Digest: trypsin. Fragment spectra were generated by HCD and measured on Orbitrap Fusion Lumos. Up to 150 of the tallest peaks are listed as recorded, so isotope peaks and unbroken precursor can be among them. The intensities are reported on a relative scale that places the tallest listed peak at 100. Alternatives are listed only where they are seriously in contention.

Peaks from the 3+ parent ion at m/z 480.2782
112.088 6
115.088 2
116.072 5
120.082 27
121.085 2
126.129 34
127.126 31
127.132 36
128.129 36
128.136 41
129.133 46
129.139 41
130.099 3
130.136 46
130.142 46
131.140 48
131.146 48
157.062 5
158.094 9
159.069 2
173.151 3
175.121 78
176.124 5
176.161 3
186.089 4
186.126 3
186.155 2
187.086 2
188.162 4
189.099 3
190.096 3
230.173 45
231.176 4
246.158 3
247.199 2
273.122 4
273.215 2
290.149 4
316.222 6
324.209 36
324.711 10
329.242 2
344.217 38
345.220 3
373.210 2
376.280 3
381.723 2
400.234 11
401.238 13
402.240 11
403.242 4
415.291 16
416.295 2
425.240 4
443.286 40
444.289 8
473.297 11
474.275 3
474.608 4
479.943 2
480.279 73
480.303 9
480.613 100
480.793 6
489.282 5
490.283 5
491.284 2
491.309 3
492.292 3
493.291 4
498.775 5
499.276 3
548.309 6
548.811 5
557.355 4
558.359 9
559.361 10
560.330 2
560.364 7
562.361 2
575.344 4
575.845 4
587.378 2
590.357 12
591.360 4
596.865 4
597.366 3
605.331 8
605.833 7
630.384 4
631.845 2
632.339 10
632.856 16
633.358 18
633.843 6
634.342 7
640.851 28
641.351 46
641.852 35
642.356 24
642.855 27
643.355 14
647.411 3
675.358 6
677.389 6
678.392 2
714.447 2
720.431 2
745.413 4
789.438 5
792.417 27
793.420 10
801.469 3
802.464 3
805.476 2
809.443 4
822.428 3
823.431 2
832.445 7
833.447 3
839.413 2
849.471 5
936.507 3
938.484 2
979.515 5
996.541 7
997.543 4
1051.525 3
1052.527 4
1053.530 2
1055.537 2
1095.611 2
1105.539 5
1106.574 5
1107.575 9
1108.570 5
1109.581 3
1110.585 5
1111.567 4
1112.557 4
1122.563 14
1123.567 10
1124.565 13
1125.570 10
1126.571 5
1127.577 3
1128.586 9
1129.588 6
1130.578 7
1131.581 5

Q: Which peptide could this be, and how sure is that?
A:
1. [TMT6plex]-NVFSDK[TMT6plex]DR | very strong, 99%

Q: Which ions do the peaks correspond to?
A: 175.121 = y1+; 290.149 = y2+; 647.411 = y3+; 324.209 = y3++; 381.723 = y4++; 849.471 = y5+; 425.240 = y5++; 996.541 = y6+; 498.775 = y6++; 1095.611 = y7+; 548.309 = y7++; 344.217 = b1+; 443.286 = b2+; 590.357 = b3+; 677.389 = b4+; 792.417 = b5+; 575.344 = b6++; 632.856 = b7++; 158.094 = y1-NH3+; 273.122 = y2-NH3+; 630.384 = y3-NH3+; 745.413 = y4-NH3+; 373.210 = y4-NH3++; 832.445 = y5-NH3+; 979.515 = y6-NH3+; 316.222 = a1+; 415.291 = a2+; 562.361 = a3+; 474.275 = precursor-H2O+++; 474.608 = precursor-NH3+++; 480.279 = precursor+++; 473.297 = internal DK[TMT6plex]; 560.330 = internal SDK[TMT6plex]; 675.358 = internal SDK[TMT6plex]D; 112.088 = immonium R-NH3; 120.082 = immonium F; 230.173 = tag ion; 126.129 = reporter ion; 127.126 = reporter ion; 127.132 = reporter ion; 128.129 = reporter ion; 128.136 = reporter ion; 129.133 = reporter ion; 129.139 = reporter ion; 130.136 = reporter ion; 130.142 = reporter ion; 131.140 = reporter ion; 131.146 = reporter ion; 121.085 = immonium F iso1; 176.124 = y1+ iso1; 231.176 = tag ion iso1; 324.711 = y3++ iso1; 345.220 = b1+ iso1; 416.295 = a2+ iso1; 444.289 = b2+ iso1; 480.613 = precursor+++ iso1; 499.276 = y6++ iso1; 548.811 = y7++ iso1; 575.845 = b6++ iso1; 591.360 = b3+ iso1; 633.358 = b7++ iso1; 678.392 = b4+ iso1; 793.420 = b5+ iso1; 833.447 = y5-NH3+ iso1; 997.543 = y6+ iso1

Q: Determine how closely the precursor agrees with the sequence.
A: Calculation gives m/z 480.2733, hence an error of +10.1 ppm.

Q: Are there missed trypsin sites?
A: Cleavage did not occur after K6; the total is 1.

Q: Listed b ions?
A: b1, b2, b3, b4, b5, b6 and b7.